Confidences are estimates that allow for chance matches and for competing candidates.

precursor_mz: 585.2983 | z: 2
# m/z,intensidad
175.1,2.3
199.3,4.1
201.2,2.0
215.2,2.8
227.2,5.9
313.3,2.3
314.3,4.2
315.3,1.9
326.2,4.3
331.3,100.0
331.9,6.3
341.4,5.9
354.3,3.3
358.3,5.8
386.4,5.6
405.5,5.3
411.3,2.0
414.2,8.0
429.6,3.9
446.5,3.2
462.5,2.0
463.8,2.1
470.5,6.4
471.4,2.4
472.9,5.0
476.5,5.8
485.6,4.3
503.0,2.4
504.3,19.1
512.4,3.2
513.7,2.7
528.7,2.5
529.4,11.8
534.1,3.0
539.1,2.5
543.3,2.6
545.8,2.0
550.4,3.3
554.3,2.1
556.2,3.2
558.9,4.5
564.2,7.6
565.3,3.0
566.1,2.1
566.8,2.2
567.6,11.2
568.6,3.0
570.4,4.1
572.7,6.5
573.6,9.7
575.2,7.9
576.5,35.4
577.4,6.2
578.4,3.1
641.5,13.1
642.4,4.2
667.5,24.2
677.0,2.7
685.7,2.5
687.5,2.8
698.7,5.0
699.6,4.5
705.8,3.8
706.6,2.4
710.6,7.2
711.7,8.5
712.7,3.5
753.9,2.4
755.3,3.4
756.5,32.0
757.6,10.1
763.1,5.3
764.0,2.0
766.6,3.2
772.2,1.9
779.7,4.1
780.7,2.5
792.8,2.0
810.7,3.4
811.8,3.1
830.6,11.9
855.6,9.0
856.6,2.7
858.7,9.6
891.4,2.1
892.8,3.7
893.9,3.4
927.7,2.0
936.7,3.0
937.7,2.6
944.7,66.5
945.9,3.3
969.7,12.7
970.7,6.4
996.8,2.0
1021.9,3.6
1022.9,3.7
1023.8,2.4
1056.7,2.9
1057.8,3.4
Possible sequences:
1) LSNVDPYFSK (confidence 95%)
Elemental formula: C54H80N12O17
Matched intensity: 23%
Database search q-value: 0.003
Neutral mass: 1168.582 Da
Marked peaks: b2 (201.2); a4 (386.4); b4 (414.2); b5-NH3 (512.4); b5 (529.4); precursor-H2O++ (576.5); y5 (641.5); y5 13C (642.4); y6 (756.5); y6 13C (757.6); y7 (855.6); y7 13C (856.6); y8 (969.7); y8 13C (970.7); y9 (1056.7)

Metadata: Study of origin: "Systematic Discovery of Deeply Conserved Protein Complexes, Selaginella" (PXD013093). The sample analysed here came from Selaginella moellendorffii. Protease: trypsin. The instrument was Orbitrap Fusion Lumos. Expect fragment mass errors of up to 0.5 m/z.